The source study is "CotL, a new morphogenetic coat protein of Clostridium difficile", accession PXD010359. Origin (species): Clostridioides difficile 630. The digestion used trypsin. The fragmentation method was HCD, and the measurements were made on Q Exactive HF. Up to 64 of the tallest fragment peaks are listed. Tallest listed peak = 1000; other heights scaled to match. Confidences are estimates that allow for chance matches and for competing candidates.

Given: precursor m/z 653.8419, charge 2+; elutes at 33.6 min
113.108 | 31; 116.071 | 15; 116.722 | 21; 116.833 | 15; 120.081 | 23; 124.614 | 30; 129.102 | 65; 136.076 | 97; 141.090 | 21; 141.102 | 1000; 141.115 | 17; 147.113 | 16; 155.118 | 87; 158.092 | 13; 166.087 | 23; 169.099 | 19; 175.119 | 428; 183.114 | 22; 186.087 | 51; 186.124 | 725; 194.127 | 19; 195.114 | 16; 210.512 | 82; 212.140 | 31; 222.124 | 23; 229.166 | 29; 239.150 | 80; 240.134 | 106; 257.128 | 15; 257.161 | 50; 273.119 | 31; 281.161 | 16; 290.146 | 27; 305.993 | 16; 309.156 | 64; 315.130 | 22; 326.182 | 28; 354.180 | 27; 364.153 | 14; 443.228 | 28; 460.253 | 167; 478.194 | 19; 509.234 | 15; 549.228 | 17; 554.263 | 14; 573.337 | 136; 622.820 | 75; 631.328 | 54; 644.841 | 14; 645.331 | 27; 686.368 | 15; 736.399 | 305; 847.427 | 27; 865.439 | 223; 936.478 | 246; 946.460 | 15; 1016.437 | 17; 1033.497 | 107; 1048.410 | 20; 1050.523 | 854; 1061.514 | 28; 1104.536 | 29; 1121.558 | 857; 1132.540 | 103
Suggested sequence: [Carbamidomethyl]-KANAEYIGLDR (50%); or K[Carbamidomethyl]ANAEYIGLDR (40%)
Taxon: Clostridioides difficile
Measured neutral mass: 1305.669 Da
Assignments, taking the likeliest candidate:
| m/z | ion |
|---|---|
| 1121.56 | y10 |
| 1050.52 | y9 |
| 186.12 | b1 |
| 175.12 | y1 |
| 736.40 | y6 |
| 936.48 | y8 |
| 865.44 | y7 |
| 460.25 | y4 |
| 573.34 | y5 |
| 1033.50 | y9-NH3 |
| 240.13 | b2-NH3 |
| 136.08 | imm(Y) |
| 239.15 | b2-H2O |
| 186.09 | internal AN |
| 257.16 | b2 |
| 273.12 | y2-NH3 |
| 1104.54 | y10-NH3 |
| 229.17 | a2 |
| 443.23 | y4-NH3 |
| 354.18 | b3-NH3 |
| 847.43 | b7 |
| 290.15 | y2 |
| 645.33 | precursor-NH3^2+ |
| 315.13 | internal NAE |
| 478.19 | internal NAEY |
| 364.15 | internal AEY |
| 554.26 | b5-NH3 |
| 644.84 | precursor-H2O^2+ |
| 158.09 | y1-NH3 |